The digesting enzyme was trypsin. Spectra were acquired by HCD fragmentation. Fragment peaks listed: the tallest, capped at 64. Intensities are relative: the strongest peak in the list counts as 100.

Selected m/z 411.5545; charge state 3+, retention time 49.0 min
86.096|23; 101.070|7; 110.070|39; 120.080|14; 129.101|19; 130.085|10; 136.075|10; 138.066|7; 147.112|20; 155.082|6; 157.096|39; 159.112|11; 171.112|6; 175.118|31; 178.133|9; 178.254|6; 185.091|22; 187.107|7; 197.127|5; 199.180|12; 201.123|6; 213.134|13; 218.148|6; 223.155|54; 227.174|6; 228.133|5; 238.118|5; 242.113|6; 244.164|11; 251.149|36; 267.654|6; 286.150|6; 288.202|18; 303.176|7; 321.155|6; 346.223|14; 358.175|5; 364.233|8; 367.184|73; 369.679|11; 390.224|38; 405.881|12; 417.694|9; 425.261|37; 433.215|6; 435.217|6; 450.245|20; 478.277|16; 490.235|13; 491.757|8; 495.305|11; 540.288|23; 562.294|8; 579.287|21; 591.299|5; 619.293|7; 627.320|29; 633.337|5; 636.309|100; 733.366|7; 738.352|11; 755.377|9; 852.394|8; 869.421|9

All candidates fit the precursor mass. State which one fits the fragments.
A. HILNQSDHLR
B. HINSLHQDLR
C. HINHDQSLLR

Result: A, HILNQSDHLR. Matches (b and y ions) = 13 for A, 4 for B and 4 for C.

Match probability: 0.99
Fragment ions: Imm-L/I 86.10 | Imm-Q 101.07 | Imm-H 110.07 | y1 175.12 | int IL-CO 199.18 | y3^2+ 213.13 | a2 223.16 | int IL 227.17 | int LN 228.13 | b2 251.15 | y2 288.20 | b3-H2O 346.22 | b3 364.23 | y6-NH3^2+ 369.68 | precursor-NH3^3+ 405.88 | y3 425.26 | y7^2+ 435.22 | b4 478.28 | y8^2+ 491.76 | y4 540.29 | y5 627.32 | y6-NH3 738.35 | y6 755.38 | y7-NH3 852.39 | y7 869.42
Probably co-isolated: SPGEFQR (2+, m/z 410.70): b2 185.09 | b3 242.11 | y2 303.18 | y3 450.25 | y4 579.29 | y5 636.31 | y6 733.37